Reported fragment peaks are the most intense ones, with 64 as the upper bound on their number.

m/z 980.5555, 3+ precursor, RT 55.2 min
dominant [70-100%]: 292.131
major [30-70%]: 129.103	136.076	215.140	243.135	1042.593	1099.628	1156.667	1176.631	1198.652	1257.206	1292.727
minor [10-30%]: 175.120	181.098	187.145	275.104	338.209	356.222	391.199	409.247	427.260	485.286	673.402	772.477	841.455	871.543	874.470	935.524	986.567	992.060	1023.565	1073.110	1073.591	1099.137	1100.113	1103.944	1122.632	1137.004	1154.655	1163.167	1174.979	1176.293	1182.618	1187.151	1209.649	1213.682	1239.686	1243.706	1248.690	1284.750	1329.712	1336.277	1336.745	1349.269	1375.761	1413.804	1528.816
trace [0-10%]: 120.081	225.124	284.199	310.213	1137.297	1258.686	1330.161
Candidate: ELIASTQLTIDLLDEKGLDVVTAVINR [secure]
Modifications: none
Share of listed intensity explained: 48%
Backbone bonds with an ion: 19 of 26
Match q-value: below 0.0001
Protein match: Phosphate acetyltransferase (pta, Q726S7)
Position in protein: 150-176
Residues whose order the peaks leave open: E1-L2, D11-L13, T22-N26
Labelled peaks:
175.120: y1
215.140: a2
225.124: b2-H2O
243.135: b2
284.199: internal AVI
338.209: b3-H2O
356.222: b3
409.247: b4-H2O
427.260: b4
673.402: y6
772.477: y7
871.543: y8
935.524: y17++
986.567: y9
992.060: y18++
1042.593: y19++
1099.137: y20++
1099.628: y10
1154.655: y21-NH3++
1156.667: y11
1163.167: y21++
1213.682: y22++
1248.690: y23-NH3++
1257.206: y23++
1284.750: y12
1292.727: y24++
1349.269: y25++
1413.804: y13
1528.816: y14

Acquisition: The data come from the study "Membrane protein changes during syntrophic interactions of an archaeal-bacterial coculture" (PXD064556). Species in the dataset: Nitratidesulfovibrio vulgaris str. Hildenborough and Methanococcus maripaludis S2. Digest: trypsin. Precursors were fragmented using HCD; instrument: Orbitrap Exploris 480.